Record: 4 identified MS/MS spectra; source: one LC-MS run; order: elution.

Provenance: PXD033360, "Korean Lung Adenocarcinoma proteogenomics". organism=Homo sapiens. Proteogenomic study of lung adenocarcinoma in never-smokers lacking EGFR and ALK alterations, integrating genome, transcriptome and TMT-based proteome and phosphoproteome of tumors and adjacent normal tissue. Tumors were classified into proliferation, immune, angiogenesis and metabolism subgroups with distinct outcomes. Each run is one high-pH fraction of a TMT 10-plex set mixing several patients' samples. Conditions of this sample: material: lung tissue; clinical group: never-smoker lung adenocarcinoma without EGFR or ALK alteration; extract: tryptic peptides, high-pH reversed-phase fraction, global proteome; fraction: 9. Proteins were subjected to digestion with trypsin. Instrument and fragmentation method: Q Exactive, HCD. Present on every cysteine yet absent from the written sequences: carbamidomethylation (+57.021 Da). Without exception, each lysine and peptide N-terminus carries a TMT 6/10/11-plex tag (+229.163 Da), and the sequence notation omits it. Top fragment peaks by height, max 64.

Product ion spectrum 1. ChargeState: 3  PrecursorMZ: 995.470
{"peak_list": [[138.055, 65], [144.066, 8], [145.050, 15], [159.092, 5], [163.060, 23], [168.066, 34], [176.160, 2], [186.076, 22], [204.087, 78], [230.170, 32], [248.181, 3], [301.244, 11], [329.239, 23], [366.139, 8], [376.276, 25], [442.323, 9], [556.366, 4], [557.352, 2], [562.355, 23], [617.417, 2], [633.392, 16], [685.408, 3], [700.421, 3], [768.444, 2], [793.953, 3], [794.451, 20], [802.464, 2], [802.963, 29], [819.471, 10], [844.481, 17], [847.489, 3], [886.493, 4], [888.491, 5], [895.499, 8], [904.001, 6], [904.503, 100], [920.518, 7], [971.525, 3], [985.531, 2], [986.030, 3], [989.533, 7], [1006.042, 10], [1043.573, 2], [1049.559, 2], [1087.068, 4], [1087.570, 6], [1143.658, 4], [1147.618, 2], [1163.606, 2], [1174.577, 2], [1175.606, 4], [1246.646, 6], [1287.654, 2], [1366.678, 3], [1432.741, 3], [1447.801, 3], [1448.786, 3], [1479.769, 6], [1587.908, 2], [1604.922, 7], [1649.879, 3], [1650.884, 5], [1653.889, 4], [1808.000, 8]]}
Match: VIN[Glycan:HexNAc2Hex6]ETWAWK isolated at M+1
Confidence: 0.90
Lower-ranked matches: none
From protein: Hypoxia up-regulated protein 1 (HYOU1, Q9Y4L1) | Taxon: Homo sapiens | Residues the ladder does not order: none
Explained peaks: oxonium HexNAc fragment 138.06 | oxonium HexNAc fragment 144.07 | Imm-W 159.09 | oxonium HexNAc-2H2O 168.07 | oxonium HexNAc-H2O 186.08 | oxonium HexNAc 204.09 | whole tag 230.17 | a1 301.24 | b1 329.24 | oxonium HexHexNAc 366.14 | y1 376.28 | b2 442.32 | b3 556.37 | y2 562.36 | y3 633.39 | b4 685.41 | b5-H2O 768.44 | Y0++ 802.96 | y4 819.47 | Y1++ 904.50 | y5 920.52 | Y2++ 1006.04 | b7 1043.57 | y6 1049.56 | Y3++ 1087.07 | Y3++ iso1 1087.57 | y7 1163.61 | Y0 1604.92 | Y1 1808.00

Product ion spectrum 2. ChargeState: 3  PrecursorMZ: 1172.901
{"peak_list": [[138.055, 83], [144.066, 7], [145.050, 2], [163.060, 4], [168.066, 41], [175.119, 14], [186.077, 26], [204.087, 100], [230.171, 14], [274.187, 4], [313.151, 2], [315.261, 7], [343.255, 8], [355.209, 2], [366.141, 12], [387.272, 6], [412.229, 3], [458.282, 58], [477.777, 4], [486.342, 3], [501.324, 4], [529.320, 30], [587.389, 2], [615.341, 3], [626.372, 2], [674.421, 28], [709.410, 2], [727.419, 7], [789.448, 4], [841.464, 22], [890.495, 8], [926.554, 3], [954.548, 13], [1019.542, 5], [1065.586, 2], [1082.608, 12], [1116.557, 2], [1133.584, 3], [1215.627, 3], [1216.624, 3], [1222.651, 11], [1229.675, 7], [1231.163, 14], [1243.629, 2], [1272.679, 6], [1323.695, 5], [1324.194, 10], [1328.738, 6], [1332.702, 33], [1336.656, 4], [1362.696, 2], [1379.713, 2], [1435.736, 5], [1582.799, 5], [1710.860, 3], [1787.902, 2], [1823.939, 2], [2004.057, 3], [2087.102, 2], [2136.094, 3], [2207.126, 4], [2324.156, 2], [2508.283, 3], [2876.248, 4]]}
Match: LDAPTNLQFVN[Glycan:HexNAc2Hex4]ETDSTVLVR isolated at M+1
Confidence: 0.90
Lower-ranked matches: none
From protein: Fibronectin (FN1, P02751) | Taxon: Homo sapiens | Residues the ladder does not order: none
Explained peaks: oxonium HexNAc fragment 138.06 | oxonium HexNAc fragment 144.07 | oxonium HexNAc-2H2O 168.07 | y1 175.12 | oxonium HexNAc-H2O 186.08 | oxonium HexNAc 204.09 | whole tag 230.17 | y2 274.19 | internal PTN 313.15 | a1 315.26 | b1 343.26 | oxonium HexHexNAc 366.14 | y3 387.27 | b2 458.28 | y4 486.34 | a3 501.32 | b3 529.32 | y5 587.39 | b4 626.37 | y6 674.42 | b5-H2O 709.41 | b5 727.42 | y7 789.45 | b6 841.46 | y8 890.50 | a7 926.55 | b7 954.55 | y9 1019.54 | b8-NH3 1065.59 | b8 1082.61 | y10-NH3 1116.56 | y10 1133.58 | y11-NH3 1215.63 | y11-NH3 iso1 1216.62 | b9 1229.68 | Y0++ 1231.16 | b10 1328.74 | Y1++ 1332.70 | y12-NH3 1362.70 | y12 1379.71 | b14 1787.90 | y18 2004.06

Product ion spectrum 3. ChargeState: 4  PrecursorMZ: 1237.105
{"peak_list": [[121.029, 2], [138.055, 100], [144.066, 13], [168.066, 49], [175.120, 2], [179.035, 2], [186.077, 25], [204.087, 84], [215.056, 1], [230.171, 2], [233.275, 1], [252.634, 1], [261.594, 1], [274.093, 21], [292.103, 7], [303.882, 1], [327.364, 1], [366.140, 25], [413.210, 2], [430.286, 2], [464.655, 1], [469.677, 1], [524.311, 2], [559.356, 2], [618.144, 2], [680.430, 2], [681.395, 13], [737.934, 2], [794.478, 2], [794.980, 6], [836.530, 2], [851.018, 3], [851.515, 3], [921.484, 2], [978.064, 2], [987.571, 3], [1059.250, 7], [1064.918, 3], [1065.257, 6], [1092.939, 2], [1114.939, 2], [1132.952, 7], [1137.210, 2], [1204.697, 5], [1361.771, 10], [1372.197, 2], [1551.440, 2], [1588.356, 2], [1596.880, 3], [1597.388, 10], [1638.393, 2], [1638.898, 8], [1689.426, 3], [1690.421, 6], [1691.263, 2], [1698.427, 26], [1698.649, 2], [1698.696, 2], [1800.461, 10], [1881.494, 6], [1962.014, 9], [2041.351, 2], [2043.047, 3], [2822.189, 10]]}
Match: LSLHRPALEDLLLGSEAN[Glycan:HexNAc4Hex4NeuAc1]LTCTLTGLR isolated at M+1
Confidence: 0.90
Lower-ranked matches: none
Residues the ladder does not order: L1-S2, L3-H4, P6-D10, G14-E16, A17-L19, T20-T22, L23-L26
Explained peaks: oxonium HexNAc fragment 138.06 | oxonium HexNAc fragment 144.07 | oxonium HexNAc-2H2O 168.07 | y1 175.12 | oxonium HexNAc-H2O 186.08 | oxonium HexNAc 204.09 | whole tag 230.17 | oxonium NeuAc-H2O 274.09 | oxonium NeuAc 292.10 | oxonium HexHexNAc 366.14 | b2 430.29 | y5 559.36 | b4 680.43 | b10++ 681.40 | b11++ 737.93 | b12++ 794.48 | b12++ iso1 794.98 | b5 836.53 | b13++ 851.02 | b13++ iso1 851.52 | y8 921.48 | b16++ 987.57 | Y0+++ 1064.92 | Y0+++ iso1 1065.26 | b10 1361.77 | Y0++ 1596.88 | Y0++ iso1 1597.39 | Y1++ 1698.43 | Y4++ 1962.01 | Y5++ 2043.05

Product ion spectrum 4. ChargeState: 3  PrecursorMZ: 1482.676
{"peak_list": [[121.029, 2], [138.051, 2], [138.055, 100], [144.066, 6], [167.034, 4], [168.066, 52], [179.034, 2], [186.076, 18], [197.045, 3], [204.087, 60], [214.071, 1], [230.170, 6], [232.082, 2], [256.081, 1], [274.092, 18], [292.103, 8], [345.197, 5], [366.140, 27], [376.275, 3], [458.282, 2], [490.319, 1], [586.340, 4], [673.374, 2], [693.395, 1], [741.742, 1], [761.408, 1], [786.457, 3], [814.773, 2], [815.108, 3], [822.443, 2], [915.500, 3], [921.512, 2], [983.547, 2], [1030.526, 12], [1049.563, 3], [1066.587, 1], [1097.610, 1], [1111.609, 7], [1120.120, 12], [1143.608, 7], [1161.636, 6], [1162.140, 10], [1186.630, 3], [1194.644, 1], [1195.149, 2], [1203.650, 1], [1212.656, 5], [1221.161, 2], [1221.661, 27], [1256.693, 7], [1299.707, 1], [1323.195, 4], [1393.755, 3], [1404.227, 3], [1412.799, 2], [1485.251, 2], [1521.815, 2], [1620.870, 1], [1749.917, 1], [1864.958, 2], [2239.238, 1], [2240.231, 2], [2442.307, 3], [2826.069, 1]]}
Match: DLQSLEDILHQVEN[Glycan:HexNAc4Hex5NeuAc2]K isolated at M+2
Confidence: 0.90
Lower-ranked matches: none
From protein: Fibrinogen gamma chain (FGG, P02679) | Taxon: Homo sapiens | Residues the ladder does not order: none
Explained peaks: oxonium HexNAc fragment 138.06 | oxonium HexNAc fragment 144.07 | oxonium HexNAc-2H2O 168.07 | oxonium HexNAc-H2O 186.08 | oxonium HexNAc 204.09 | whole tag 230.17 | oxonium NeuAc-H2O 274.09 | oxonium NeuAc 292.10 | b1 345.20 | oxonium HexHexNAc 366.14 | y1 376.28 | b2 458.28 | y2 490.32 | b3 586.34 | b4 673.37 | b11++ 761.41 | b5 786.46 | Y1+++ 814.77 | Y1+++ iso1 815.11 | b6 915.50 | y6 983.55 | b7 1030.53 | Y0++ 1120.12 | b8 1143.61 | Y1++ 1221.66 | b9 1256.69 | Y2++ 1323.20 | b10 1393.76 | Y3++ 1404.23 | Y4++ 1485.25 | b11 1521.82 | b12 1620.87 | b13 1749.92 | Y0 2239.24 | Y0 iso1 2240.23 | Y1 2442.31